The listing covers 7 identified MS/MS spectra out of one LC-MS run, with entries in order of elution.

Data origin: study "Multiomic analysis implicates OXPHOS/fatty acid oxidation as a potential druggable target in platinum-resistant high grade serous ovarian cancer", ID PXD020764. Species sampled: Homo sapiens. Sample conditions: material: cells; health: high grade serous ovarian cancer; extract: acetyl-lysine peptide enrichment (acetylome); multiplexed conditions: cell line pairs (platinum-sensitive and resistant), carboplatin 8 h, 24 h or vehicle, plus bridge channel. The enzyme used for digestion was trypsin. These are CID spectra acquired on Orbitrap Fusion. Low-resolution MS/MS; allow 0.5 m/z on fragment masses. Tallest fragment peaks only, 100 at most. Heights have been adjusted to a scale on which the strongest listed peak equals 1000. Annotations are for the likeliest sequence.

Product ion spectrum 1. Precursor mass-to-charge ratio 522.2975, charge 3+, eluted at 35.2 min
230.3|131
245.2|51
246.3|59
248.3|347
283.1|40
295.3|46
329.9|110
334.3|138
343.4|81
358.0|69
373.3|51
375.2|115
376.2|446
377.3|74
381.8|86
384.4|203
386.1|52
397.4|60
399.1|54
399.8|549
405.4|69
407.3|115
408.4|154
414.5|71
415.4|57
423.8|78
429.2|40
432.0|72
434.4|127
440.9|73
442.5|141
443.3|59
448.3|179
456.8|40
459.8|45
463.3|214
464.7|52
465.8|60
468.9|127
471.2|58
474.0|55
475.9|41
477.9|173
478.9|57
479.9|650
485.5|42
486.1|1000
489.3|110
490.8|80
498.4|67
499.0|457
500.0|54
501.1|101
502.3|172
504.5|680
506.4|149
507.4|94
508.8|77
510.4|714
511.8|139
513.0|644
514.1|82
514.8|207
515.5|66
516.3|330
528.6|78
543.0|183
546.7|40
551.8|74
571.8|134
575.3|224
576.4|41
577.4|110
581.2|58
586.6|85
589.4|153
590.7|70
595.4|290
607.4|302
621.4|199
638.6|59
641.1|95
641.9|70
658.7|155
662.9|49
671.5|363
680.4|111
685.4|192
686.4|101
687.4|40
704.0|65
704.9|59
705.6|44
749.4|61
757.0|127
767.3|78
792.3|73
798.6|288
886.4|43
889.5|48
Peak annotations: 376.2 = y1 +K(+229.16) | 463.3 = y2 +S | 607.4 = y4 +SG | 767.3 = y5 +C(+57.02) | 384.4 = y5^2 | 685.4 = b4 | 343.4 = b4^2 | 798.6 = b5 +L | 399.8 = b5^2 | 479.9 = b6^2 +C(+57.02) | 595.4 = b9^2 +SGS | 502.3 = y3-18 | 589.4 = y4-18 | 516.3 = precursor-18^3 | 377.3 = y1 M+1 | 686.4 = b4 M+1
ID: (+229.16)-TPSK(+42.01)LC(+57.02)SGSK(+229.16) 95%

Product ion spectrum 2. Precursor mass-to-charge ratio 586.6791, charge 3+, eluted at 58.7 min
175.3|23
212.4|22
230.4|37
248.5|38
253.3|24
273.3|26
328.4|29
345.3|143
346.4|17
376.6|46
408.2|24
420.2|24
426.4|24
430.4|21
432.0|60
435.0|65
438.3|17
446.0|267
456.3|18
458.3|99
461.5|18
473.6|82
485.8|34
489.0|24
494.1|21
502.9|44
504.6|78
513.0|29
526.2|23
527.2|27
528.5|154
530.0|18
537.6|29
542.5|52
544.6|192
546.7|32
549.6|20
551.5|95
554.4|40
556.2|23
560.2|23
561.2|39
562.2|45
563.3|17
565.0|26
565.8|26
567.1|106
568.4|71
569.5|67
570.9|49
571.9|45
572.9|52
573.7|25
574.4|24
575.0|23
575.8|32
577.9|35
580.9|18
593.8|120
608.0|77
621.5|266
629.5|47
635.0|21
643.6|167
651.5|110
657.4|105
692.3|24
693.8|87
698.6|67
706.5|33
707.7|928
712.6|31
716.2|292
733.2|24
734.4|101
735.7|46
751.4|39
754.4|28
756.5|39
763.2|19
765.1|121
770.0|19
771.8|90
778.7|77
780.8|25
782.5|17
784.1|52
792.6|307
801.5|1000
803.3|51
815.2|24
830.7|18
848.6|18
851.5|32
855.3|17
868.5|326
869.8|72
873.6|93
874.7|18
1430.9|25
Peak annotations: 175.3 = y1 +R | 473.6 = y3 +QK(+42.01) | 544.6 = y4 +A | 657.4 = y5 +I | 868.5 = y7 +PN | 435.0 = y7^2 | 513.0 = y8^2 +R | 458.3 = b2 +(+229.16)-DL | 621.5 = b3 +Y | 734.4 = b4 +I | 446.0 = b5^2 +R | 551.5 = b7^2 +PN | 608.0 = b8^2 +I | 643.6 = b9^2 +A | 792.6 = b11^2 +QK(+42.01) | 873.6 = b5-17 | 430.4 = a2 | 345.3 = y2 or b1 | 707.7 = y11^2 or b10^2 | 874.7 = b5-17 M+1
ID: (+229.16)-DLYIRPNIAQK(+42.01)R 99%

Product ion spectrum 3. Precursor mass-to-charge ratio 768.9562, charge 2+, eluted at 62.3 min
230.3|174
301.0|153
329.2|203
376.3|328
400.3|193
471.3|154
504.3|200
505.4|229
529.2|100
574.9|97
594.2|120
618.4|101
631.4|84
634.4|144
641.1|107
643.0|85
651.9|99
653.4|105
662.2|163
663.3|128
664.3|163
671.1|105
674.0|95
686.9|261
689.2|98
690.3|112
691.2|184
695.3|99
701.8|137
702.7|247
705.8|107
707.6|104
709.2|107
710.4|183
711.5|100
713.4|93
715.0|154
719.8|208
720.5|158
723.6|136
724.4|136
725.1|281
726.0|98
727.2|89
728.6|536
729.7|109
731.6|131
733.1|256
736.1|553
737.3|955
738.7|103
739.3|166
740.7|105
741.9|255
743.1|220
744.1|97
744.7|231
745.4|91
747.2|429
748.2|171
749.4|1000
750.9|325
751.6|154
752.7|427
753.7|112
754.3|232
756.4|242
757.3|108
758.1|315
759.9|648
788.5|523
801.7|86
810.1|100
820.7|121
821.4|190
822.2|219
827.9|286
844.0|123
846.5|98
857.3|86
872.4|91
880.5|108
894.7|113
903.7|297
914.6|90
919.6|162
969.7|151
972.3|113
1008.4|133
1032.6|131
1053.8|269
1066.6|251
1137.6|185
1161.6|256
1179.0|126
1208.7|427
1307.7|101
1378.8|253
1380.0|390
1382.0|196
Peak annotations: 376.3 = y1 +K(+229.16) | 505.4 = y2 +E | 618.4 = y3 +L | 788.5 = y4 +K(+42.01) | 1066.6 = y6 +YD | 1137.6 = y7 +A | 1208.7 = y8 +A | 329.2 = b1 +(+229.16)-V | 400.3 = b2 +A | 471.3 = b3 +A | 634.4 = b4 +Y | 749.4 = b5 +D | 919.6 = b6 +K(+42.01) | 1032.6 = b7 +L | 1161.6 = b8 +E | 759.9 = precursor-18^2
ID: (+229.16)-VAAYDK(+42.01)LEK(+229.16) 99%

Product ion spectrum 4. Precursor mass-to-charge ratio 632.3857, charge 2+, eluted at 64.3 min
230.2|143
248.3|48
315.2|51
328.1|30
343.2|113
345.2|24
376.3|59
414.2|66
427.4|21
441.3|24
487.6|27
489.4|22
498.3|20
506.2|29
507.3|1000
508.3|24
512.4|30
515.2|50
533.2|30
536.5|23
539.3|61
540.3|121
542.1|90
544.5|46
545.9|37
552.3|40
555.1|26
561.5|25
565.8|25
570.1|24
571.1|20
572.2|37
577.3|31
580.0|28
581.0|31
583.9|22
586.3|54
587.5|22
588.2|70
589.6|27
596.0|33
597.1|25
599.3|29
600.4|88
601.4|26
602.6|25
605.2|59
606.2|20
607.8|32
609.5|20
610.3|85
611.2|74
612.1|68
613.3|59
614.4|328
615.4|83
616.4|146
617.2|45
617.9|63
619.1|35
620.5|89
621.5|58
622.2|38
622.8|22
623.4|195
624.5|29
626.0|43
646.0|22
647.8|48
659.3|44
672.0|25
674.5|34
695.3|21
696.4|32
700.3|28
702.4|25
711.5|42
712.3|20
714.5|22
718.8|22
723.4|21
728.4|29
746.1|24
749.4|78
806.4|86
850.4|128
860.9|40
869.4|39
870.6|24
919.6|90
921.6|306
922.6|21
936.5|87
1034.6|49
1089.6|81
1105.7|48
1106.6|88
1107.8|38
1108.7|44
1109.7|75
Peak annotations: 345.2 = y2 +K(+42.01)R | 749.4 = y6 | 850.4 = y7 +T | 921.6 = y8 +A | 343.2 = b1 +(+229.16)-I | 414.2 = b2 +A | 659.3 = b5 +TGS | 806.4 = b6 +F | 919.6 = b7 +L | 1089.6 = b8 +K(+42.01) | 441.3 = y3-17 | 315.2 = a1 | 623.4 = precursor-18^2 | 922.6 = y8 M+1
ID: (+229.16)-IATGSFLK(+42.01)R 99%

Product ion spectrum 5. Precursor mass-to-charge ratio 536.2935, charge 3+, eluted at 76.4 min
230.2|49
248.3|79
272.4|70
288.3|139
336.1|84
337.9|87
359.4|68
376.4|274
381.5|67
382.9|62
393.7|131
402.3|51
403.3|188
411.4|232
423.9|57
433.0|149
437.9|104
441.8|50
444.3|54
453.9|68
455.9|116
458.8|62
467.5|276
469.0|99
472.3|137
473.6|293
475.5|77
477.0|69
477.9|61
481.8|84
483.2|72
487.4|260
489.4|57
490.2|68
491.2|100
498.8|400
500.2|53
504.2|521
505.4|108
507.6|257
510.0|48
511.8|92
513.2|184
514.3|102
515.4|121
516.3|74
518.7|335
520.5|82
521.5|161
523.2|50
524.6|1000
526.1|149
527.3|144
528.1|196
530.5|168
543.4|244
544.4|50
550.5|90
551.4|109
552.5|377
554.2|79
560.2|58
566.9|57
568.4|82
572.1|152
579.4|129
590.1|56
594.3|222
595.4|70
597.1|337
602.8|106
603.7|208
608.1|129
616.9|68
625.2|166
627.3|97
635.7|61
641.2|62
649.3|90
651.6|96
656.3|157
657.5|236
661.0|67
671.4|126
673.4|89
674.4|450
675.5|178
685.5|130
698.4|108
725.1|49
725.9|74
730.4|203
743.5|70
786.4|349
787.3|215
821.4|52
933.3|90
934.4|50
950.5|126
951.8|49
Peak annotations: 288.3 = y2 +LR | 403.3 = y3 +D | 504.2 = y4 +T | 674.4 = y5 +K(+42.01) | 337.9 = y5^2 | 821.4 = y6 +F | 411.4 = y6^2 | 469.0 = y7^2 +D | 568.4 = y9^2 +AQ | 472.3 = b2 +(+229.16)-EI | 543.4 = b3 +A | 671.4 = b4 +Q | 786.4 = b5 +D | 393.7 = b5^2 | 467.5 = b6^2 +F | 552.5 = b7^2 +K(+42.01) | 602.8 = b8^2 +T | 444.3 = a2 | 515.4 = a3 | 530.5 = precursor-18^3 | 505.4 = y4 M+1 | 544.4 = b3 M+1 | 675.5 = y5 M+1 | 787.3 = b5 M+1
ID: (+229.16)-EIAQDFK(+42.01)TDLR 99%

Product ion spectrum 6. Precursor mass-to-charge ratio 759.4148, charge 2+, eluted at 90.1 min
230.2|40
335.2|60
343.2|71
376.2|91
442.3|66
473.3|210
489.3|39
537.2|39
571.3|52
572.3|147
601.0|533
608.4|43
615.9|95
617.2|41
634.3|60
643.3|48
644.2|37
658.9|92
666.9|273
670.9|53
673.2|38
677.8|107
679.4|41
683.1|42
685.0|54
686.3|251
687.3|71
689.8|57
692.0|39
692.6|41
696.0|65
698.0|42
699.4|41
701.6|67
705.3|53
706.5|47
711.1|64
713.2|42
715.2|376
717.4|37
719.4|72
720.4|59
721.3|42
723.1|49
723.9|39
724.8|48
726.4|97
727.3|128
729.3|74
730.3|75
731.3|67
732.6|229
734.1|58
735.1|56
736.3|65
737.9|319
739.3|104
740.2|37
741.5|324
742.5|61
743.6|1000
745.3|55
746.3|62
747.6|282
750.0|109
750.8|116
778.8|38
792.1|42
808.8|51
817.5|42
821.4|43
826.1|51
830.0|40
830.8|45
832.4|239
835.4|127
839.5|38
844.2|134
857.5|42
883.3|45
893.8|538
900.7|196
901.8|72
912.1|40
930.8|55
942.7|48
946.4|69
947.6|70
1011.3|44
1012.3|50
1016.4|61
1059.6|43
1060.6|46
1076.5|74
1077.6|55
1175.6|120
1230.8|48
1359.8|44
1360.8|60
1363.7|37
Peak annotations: 572.3 = y4 | 832.4 = y6 +ME | 1076.5 = y8 +ED | 1175.6 = y9 +V | 343.2 = b1 +(+229.16)-L | 442.3 = b2 +V | 571.3 = b3 +E | 686.3 = b4 +D | 817.5 = b5 +M | 946.4 = b6 +E | 1060.6 = b7 +N | 615.9 = b8^2 +K(+42.01) | 687.3 = b4 M+1 | 1077.6 = y8 M+1
ID: (+229.16)-LVEDMENK(+42.01)IR 90%

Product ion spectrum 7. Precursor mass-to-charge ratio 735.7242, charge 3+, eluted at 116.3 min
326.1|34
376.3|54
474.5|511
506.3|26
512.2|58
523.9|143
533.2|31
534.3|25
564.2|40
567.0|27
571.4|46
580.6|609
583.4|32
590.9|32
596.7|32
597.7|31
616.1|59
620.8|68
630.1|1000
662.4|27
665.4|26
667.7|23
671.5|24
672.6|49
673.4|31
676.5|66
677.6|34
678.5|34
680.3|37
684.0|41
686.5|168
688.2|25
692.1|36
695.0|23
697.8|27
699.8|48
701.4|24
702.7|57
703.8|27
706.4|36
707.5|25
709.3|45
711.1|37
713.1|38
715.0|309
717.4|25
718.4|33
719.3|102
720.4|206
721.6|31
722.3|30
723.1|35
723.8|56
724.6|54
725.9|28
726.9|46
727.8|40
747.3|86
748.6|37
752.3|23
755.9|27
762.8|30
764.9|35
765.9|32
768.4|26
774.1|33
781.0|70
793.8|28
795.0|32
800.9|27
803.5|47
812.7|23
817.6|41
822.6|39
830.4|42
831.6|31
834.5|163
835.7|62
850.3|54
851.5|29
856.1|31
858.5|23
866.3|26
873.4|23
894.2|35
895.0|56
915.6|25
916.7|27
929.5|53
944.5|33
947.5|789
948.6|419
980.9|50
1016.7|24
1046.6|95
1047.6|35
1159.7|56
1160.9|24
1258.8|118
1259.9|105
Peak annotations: 662.4 = y5 | 719.3 = y6 +G | 947.5 = y8 +PM | 474.5 = y8^2 | 686.5 = y12^2 | 506.3 = b2 +(+229.16)-LY | 676.5 = b3 +K(+42.01) | 747.3 = b4 +A | 834.5 = b5 +S | 1258.8 = b9 | 630.1 = b9^2 | 701.4 = y6-18 | 523.9 = y9^2 or b7^2 | 580.6 = b8^2 or y10^2 | 1046.6 = y9 or b7 | 677.6 = b3 M+1 | 948.6 = y8 M+1 | 1259.9 = b9 M+1
ID: (+229.16)-LYK(+42.01)ASPDLVPMGEWTAR 99%